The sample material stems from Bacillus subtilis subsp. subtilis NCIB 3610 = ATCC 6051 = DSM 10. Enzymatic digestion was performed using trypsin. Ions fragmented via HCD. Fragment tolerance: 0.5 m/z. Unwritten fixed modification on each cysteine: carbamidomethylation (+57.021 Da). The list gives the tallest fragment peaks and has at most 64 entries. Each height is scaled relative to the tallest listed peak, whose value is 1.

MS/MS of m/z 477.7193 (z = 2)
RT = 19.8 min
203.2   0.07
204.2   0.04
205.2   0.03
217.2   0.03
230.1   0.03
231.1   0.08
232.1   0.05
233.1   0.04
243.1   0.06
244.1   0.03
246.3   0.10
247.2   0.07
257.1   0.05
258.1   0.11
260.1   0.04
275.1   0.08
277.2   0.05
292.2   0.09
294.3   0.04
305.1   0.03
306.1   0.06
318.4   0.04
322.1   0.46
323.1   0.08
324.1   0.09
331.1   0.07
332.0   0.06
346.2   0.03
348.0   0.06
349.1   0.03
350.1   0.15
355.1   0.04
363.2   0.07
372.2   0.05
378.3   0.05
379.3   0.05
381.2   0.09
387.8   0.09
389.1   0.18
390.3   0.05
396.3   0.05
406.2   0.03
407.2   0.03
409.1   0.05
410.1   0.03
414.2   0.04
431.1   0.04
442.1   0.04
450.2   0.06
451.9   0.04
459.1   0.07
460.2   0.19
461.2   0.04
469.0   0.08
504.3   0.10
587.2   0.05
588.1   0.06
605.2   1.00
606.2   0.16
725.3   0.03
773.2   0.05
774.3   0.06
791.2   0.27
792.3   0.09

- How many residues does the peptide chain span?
  Peptide length = 7 residues.

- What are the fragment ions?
  * 275.1 = y2
* 389.1 = y3
* 504.3 = y4
* 605.2 = y5
* 350.1 = b2
* 257.1 = y2-H2O
* 258.1 = y2-NH3
* 372.2 = y3-NH3
* 587.2 = y5-H2O
* 774.3 = y6-NH3
* 322.1 = a2
* 791.2 = y6 or b6-NH3
* 390.3 = y3 isotope
* 606.2 = y5 isotope

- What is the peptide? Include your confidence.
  {"YWTDNQK": 0.99}

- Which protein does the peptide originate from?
  Uncharacterized protein YjdB (yjdB, O31643), residues 72 to 78.

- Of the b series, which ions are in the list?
  b2.

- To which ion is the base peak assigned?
  m/z 605.2 is assigned as y5, that is, the last 5 residues (TDNQK), charge 1+.